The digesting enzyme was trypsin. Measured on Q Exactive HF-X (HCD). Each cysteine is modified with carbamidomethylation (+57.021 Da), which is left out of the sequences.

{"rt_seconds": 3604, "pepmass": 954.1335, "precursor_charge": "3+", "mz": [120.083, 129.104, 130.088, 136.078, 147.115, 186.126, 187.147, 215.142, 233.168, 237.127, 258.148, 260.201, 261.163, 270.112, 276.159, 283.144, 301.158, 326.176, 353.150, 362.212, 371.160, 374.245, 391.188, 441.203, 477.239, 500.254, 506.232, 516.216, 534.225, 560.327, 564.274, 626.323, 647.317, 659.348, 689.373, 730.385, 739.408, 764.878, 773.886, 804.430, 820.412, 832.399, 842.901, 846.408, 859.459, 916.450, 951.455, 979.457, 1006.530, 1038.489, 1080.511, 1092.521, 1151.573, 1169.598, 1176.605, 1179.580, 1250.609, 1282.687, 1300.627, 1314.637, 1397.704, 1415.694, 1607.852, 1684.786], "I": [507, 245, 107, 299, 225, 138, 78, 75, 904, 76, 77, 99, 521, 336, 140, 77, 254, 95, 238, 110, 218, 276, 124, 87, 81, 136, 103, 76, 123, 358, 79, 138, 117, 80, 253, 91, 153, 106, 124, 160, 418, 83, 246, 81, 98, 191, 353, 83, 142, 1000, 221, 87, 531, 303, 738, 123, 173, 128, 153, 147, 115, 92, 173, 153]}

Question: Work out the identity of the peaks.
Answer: 147.115: y1, 260.201: y2, 374.245: y3, 560.327: y4, 689.373: y5, 820.412: y6, 951.455: y7, 1038.489: y8, 1151.573: y9, 1314.637: y10, 1415.694: y11, 1684.786: y14, 842.901: y14(2+), 1092.521: y19(2+), 1300.627: y23(2+), 261.163: b2, 362.212: b3, 477.239: b4, 564.274: b5, 1176.605: b11, 773.886: b15(2+), 129.104: y1-18, 130.088: y1-17, 659.348: b6-18, 730.385: b7-18, 764.878: b15-18(2+), 846.408: b16-18(2+), 233.168: a2, 270.112: int. PGD, 371.160: int. PGDT, 534.225: int. PGDTY, 647.317: int. PGDTYL, 120.083: imm. F, 136.078: imm. Y

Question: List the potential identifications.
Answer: LFTDSLANKGEPGDTYLSMMEWNIK
How sure: 99%
Apparently also in the isolation window: GKDPLDIYFNQLLDEK, charge 2, m/z 954.51; its peaks: 186.126: b2, 276.159: y2, 391.188: y3, 626.323: b6, 739.408: b7, 859.459: y7, 1006.530: y8, 1169.598: y9, 1282.687: y10, 1397.704: y11, 1607.852: y13